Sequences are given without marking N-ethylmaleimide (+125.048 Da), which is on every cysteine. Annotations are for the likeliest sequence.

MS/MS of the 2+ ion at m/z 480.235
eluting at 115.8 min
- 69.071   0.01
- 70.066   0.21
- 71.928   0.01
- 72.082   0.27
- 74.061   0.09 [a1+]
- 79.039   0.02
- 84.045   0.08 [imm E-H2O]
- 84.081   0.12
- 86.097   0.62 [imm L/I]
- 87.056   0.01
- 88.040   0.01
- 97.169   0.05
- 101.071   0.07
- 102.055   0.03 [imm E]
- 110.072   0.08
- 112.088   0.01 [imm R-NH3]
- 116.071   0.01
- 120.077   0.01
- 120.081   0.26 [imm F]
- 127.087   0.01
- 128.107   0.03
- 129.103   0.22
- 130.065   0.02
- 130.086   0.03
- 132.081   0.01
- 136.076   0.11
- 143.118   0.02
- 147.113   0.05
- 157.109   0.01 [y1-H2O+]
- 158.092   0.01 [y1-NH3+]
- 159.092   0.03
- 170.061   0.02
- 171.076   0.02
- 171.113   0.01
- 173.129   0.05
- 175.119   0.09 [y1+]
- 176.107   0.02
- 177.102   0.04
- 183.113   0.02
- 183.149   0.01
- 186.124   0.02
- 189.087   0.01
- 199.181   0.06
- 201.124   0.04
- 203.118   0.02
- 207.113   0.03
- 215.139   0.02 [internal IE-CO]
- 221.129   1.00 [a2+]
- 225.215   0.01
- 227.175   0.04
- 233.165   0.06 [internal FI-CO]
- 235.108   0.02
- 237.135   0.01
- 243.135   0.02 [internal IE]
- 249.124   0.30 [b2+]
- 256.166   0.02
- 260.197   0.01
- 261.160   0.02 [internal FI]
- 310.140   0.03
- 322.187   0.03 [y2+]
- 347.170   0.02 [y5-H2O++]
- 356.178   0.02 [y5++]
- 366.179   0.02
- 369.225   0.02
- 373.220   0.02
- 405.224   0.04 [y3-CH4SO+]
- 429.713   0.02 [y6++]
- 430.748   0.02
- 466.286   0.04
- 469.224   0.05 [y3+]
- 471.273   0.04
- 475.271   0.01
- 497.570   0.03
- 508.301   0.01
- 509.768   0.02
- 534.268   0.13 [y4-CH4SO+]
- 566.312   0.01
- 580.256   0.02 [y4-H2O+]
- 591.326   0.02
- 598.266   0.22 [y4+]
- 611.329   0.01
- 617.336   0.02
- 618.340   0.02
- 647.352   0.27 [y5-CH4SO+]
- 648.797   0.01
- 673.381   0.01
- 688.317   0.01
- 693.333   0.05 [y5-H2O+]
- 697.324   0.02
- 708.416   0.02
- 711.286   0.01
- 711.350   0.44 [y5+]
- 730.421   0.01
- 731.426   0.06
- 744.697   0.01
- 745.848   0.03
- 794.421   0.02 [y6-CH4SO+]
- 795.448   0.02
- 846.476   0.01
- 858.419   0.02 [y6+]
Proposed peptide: TFIEM[+15.9949]FR - near certain, 99%
Modifications: oxidation on M5 | Formula: C44H66N10O12S | Calculated mass: 958.4582 Da | Matched intensity: 61% | Cleavages seen: 6 of 6 | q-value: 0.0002 | Protein's organism: Drosophila melanogaster

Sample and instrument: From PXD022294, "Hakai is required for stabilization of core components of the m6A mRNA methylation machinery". organism=Drosophila melanogaster. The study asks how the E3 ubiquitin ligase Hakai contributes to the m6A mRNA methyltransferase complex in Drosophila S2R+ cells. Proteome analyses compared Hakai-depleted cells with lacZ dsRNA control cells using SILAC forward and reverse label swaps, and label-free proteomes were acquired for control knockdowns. The sample: strain: S2R+; material: cells; genotype: control knockdown (lacZ dsRNA). Proteolysis: trypsin. The peptide ions were fragmented by HCD; the mass spectrometer was Q Exactive Plus.